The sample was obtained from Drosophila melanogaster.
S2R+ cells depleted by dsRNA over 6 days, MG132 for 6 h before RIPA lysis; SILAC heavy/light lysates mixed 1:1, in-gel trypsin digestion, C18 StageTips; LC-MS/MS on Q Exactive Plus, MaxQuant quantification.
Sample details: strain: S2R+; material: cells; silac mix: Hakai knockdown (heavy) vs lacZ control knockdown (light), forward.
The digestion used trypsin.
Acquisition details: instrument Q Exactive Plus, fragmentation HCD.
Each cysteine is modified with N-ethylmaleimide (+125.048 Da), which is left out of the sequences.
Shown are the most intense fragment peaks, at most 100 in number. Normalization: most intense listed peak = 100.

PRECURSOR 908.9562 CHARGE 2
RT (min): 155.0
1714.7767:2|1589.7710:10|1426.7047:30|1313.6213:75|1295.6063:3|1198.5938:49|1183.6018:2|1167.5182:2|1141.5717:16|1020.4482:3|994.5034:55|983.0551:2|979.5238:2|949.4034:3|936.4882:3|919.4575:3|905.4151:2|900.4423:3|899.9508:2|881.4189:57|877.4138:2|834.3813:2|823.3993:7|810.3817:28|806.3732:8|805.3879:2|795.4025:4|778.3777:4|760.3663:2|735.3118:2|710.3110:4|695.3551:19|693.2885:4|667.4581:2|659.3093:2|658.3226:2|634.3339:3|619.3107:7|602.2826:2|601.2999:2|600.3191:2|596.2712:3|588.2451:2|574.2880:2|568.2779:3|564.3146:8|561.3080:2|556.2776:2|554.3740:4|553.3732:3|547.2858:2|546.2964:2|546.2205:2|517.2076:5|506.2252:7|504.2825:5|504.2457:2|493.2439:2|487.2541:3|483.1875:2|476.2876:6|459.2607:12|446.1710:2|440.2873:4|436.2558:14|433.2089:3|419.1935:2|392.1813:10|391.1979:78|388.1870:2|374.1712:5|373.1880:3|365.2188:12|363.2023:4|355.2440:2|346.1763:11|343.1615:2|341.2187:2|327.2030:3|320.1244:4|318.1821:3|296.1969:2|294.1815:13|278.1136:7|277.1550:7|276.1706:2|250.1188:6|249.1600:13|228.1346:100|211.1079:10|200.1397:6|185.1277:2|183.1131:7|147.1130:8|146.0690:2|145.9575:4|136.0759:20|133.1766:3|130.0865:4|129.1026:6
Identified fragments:
mz,ion
147.1130,y(1) +K
294.1815,y(2) +F
365.2188,y(3) +A
436.2558,y(4) +A
564.3146,y(5) +Q
695.3551,y(6) +M
810.3817,y(7) +D
881.4189,y(8) +A
994.5034,y(9) +L
1141.5717,y(10) +F
1198.5938,y(11) +G
1313.6213,y(12) +D
1426.7047,y(13) +L
1589.7710,y(14) +Y
228.1346,b(2) +LN
391.1979,b(3) +Y
504.2825,b(4) +L
619.3107,b(5) +D
823.3993,b(7) +GF
936.4882,b(8) +L
129.1026,y(1)-H2O
130.0865,y(1)-NH3
276.1706,y(2)-H2O
277.1550,y(2)-NH3
547.2858,y(5)-NH3
1295.6063,y(12)-H2O
211.1079,b(2)-NH3
373.1880,b(3)-H2O
374.1712,b(3)-NH3
487.2541,b(4)-NH3
601.2999,b(5)-H2O
602.2826,b(5)-NH3
658.3226,b(6)-H2O
659.3093,b(6)-NH3
805.3879,b(7)-H2O
806.3732,b(7)-NH3
919.4575,b(8)-NH3
200.1397,a(2)
363.2023,a(3)
476.2876,a(4)
795.4025,a(7)
899.9508,parent-H2O++
900.4423,parent-NH3++
185.1277,LA internal
250.1188,NY-CO internal
278.1136,NY internal
318.1821,GFL internal
320.1244,DGF internal
392.1813,YLD internal
433.2089,LDGF internal
446.1710,ADMQ internal
506.2252,NYLD internal
136.0759,imm. Y
Proposed peptide: LNYLDGFLADMQAAFK (0.99)
Calculated monoisotopic mass: 1815.8866 Da
Error: +6.2 ppm
Intensity explained: 83%
Bonds covered: 14 of 15
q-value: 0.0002
Source protein: Signal recognition particle receptor subunit alpha homolog (SrpRalpha, Q9U5L1)
Residues: 77-92
Residues whose order the peaks leave open: L1-N2